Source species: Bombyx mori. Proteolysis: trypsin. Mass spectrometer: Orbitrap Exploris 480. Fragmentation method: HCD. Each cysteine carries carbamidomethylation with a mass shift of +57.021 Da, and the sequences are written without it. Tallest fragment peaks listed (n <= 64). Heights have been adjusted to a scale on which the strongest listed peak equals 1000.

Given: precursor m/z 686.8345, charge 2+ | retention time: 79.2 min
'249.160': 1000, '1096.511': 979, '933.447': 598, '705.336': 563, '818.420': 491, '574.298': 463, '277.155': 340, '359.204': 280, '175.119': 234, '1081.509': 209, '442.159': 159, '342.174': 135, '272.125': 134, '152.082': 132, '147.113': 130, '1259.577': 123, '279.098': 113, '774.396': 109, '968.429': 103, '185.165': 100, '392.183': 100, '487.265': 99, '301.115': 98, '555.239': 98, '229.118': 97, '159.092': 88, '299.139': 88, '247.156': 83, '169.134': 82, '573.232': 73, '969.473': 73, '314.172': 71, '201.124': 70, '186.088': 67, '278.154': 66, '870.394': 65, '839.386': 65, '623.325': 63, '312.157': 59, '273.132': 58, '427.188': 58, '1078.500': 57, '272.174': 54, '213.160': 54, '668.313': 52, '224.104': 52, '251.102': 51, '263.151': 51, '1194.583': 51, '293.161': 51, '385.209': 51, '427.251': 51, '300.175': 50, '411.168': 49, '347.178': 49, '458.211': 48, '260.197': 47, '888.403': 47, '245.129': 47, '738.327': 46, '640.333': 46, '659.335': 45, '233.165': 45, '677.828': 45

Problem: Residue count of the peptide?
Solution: 11 residues.

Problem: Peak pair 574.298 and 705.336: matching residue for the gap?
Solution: The interval measures 131.038 and matches methionine (M), residue mass 131.040.

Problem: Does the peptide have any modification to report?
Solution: No, nothing to report.

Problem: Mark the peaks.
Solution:
175.119,y1
359.204,y3
487.265,y4
574.298,y5
705.336,y6
818.420,y7
933.447,y8
1096.511,y9
1259.577,y10
277.155,b2
342.174,y3-NH3
1078.500,y9-H2O
249.160,a2
677.828,precursor-H2O^2+
201.124,int. DL-CO
229.118,int. DL
251.102,int. YD-CO
279.098,int. YD
392.183,int. YDL
442.159,int. YYD

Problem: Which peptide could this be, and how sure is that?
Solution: LYYDLMSQPSR, secure